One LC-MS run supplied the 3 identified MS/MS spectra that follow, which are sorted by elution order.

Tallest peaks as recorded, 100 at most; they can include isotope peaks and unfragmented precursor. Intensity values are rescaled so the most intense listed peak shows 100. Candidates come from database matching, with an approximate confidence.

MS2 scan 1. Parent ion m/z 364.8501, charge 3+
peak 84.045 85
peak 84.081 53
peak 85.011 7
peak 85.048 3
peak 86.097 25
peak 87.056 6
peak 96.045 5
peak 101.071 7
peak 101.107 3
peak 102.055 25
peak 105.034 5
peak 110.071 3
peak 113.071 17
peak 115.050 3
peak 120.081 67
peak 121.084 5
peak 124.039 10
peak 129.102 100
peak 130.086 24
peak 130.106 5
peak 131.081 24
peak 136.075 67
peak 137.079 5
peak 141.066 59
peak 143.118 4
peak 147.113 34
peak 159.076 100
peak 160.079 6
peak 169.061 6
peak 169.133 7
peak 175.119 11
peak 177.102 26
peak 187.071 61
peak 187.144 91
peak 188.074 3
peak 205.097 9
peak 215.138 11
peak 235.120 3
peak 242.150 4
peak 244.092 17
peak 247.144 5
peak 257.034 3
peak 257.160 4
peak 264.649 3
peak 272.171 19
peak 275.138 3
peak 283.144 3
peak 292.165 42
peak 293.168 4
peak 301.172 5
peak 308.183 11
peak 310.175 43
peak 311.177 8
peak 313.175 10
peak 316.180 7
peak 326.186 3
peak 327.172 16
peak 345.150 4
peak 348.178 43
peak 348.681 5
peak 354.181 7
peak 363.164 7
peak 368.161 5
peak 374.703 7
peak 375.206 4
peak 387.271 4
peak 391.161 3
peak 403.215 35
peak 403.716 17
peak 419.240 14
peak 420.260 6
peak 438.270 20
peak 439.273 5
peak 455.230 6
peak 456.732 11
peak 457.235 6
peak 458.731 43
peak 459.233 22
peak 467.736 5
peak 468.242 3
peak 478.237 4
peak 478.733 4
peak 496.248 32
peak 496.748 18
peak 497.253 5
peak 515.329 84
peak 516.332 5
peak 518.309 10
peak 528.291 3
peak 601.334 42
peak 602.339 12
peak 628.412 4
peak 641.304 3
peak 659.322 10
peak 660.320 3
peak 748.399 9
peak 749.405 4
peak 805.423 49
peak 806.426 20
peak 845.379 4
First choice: TGEGFYKYK (0.99)
Modified residues: none | Chemical formula: C52H73N11O15 | Monoisotopic mass: 1091.5288 Da | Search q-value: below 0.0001
Labelled peaks:
147.11,y1
310.18,y2
438.27,y3
601.33,y4
301.17,y4^2
748.40,y5
374.70,y5^2
805.42,y6
403.22,y6^2
467.74,y7^2
496.25,y8^2
159.08,b2
129.10,y1-H2O
130.09,y1-NH3
292.17,y2-H2O
420.26,y3-H2O
458.73,y7-H2O^2
141.07,b2-H2O
131.08,a2
244.09,int GEG
368.16,int GFY
391.16,int GEGF
455.23,int YKY
84.05,immonium E-H2O
84.08,immonium K-NH3
101.11,immonium K
102.06,immonium E
120.08,immonium F
136.08,immonium Y
85.05,immonium E-H2O isotope
121.08,immonium F isotope
130.11,y1-H2O isotope
137.08,immonium Y isotope
160.08,b2 isotope
293.17,y2-H2O isotope
311.18,y2 isotope
375.21,y5^2 isotope
403.72,y6^2 isotope
439.27,y3 isotope
459.23,y7-H2O^2 isotope
468.24,y7^2 isotope
496.75,y8^2 isotope
497.25,y8^2 2nd isotope
602.34,y4 isotope
749.41,y5 isotope
806.43,y6 isotope

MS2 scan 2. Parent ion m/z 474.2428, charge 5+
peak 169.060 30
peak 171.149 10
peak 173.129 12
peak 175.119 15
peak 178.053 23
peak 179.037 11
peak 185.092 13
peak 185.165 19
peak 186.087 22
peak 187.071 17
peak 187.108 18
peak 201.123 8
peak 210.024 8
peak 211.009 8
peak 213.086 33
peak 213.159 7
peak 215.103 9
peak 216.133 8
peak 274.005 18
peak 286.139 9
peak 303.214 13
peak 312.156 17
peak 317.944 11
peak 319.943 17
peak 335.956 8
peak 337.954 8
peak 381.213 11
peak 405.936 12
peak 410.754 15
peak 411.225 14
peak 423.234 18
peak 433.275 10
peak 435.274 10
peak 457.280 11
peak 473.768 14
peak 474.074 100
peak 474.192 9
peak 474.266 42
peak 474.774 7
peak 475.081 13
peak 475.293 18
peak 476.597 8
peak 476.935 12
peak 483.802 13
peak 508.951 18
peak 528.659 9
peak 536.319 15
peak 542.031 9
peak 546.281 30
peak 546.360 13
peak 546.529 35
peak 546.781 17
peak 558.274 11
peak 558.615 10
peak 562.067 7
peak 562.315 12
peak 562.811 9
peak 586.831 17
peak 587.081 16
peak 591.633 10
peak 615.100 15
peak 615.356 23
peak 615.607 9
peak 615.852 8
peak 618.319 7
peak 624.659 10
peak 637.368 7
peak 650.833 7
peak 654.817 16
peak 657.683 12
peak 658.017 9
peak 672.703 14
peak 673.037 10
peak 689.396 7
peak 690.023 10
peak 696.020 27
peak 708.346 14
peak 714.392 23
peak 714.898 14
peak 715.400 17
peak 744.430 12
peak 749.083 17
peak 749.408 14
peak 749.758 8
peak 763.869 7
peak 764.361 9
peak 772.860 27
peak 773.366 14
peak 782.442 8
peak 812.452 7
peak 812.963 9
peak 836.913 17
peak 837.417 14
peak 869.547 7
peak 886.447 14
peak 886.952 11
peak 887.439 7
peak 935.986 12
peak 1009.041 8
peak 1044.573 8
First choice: GQPDVVVKEDEEYKRVDFSK (0.99)
Modified residues: none | Chemical formula: C104H163N27O36 | Monoisotopic mass: 2366.1754 Da | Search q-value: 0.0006
Labelled peaks:
381.21,y3
650.83,y10^2
708.35,y11^2
772.86,y12^2
836.91,y13^2
558.27,y13^3
886.45,y14^2
935.99,y15^2
186.09,b2
591.63,b15^3
624.66,b16^3
216.13,y2-H2O
763.87,y12-H2O^2
764.36,y12-NH3^2
169.06,b2-NH3
773.37,y12^2 isotope
837.42,y13^2 isotope
886.95,y14^2 isotope

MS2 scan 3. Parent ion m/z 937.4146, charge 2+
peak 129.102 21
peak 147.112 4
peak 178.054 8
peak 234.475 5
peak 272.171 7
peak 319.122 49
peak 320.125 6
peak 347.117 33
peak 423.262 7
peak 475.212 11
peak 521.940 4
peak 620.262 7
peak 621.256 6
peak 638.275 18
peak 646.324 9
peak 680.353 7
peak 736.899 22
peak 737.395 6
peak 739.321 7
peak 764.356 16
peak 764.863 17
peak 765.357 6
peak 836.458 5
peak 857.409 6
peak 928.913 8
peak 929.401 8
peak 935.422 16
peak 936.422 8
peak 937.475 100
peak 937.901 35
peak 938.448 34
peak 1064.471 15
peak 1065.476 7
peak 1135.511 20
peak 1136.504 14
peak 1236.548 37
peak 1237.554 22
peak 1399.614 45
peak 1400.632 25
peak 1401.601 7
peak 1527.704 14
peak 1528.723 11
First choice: C(cam)WKYTAESSDTLC(cam)PR (0.99)
Modified residues: carbamidomethylation on C1 and carbamidomethylation on C13 | Chemical formula: C79H120N22O27S2 | Monoisotopic mass: 1872.8135 Da | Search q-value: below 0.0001
Labelled peaks:
272.17,y2
935.42,y8
1064.47,y9
1135.51,y10
1236.55,y11
1399.61,y12
1527.70,y13
764.36,y13^2
347.12,b2
475.21,b3
638.28,b4
739.32,b5
620.26,b4-H2O
319.12,a2
320.13,a2 isotope
764.86,y13^2 isotope
936.42,y8 isotope
1065.48,y9 isotope
1237.55,y11 isotope

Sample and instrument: The study covers Homo sapiens and Mus musculus. Digestion was done with trypsin. Instrument used: Q Exactive.